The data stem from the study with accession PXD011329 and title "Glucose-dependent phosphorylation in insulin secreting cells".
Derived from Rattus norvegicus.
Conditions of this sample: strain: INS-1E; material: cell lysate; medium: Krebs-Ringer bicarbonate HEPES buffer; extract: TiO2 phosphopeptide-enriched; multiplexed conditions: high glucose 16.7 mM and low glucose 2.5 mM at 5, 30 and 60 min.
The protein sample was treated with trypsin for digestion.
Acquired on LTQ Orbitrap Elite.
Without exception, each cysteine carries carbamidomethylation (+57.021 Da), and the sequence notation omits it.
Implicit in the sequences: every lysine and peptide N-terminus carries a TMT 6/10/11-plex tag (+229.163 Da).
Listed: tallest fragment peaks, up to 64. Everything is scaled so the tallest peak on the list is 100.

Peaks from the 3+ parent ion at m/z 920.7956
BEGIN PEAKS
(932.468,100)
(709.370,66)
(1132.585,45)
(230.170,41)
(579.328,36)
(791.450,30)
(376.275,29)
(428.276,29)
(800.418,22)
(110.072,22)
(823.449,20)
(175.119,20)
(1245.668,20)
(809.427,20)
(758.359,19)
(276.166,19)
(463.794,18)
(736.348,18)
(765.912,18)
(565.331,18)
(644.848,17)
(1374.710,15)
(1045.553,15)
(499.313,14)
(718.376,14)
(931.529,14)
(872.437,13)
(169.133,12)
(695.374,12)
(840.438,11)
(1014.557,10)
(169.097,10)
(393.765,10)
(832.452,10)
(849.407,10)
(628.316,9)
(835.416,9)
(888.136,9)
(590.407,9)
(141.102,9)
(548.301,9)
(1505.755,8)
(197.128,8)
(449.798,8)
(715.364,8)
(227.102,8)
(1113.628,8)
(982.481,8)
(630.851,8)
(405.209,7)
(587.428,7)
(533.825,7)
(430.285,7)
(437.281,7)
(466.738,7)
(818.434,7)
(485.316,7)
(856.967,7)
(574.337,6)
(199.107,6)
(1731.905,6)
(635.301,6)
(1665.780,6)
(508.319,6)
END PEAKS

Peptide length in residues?
Residues: 20.

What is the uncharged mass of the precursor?
2759.365 Da = 3 × (m/z − 1.00728).

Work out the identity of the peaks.
* 175.119 = y1 +R
* 276.166 = y2 +T
* 405.209 = y3 +E
* 635.301 = y5 +TE
* 736.348 = y6 +T
* 835.416 = y7 +V
* 932.468 = y8 +P
* 466.738 = y8++
* 1045.553 = y9 +L
* 1132.585 = y10 +S
* 1245.668 = y11 +I
* 1374.710 = y12 +E
* 1505.755 = y13 +M
* 1665.780 = y14 +C
* 587.428 = b1 +K
* 393.765 = b3++ +AQ
* 548.301 = b6++ +S(+79.97)AA
* 628.316 = b7++ +C
* 758.359 = b9++ +ME
* 428.276 = b4-H3PO4++
* 463.794 = b5-H3PO4++
* 499.313 = b6-H3PO4++
* 579.328 = b7-H3PO4++
* 644.848 = b8-H3PO4++
* 709.370 = b9-H3PO4++
* 765.912 = b10-H3PO4++
* 809.427 = b11-H3PO4++
* 849.407 = b11-H2O++
* 1014.557 = b15-H3PO4++
* 888.136 = precursor-H3PO4+++
* 169.133 = int(PV-CO)
* 197.128 = int(PV)
* 230.170 = cleaved tag

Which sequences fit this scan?
- KAQS(+79.97)AACMEISLPVTTEETR	secure, 99%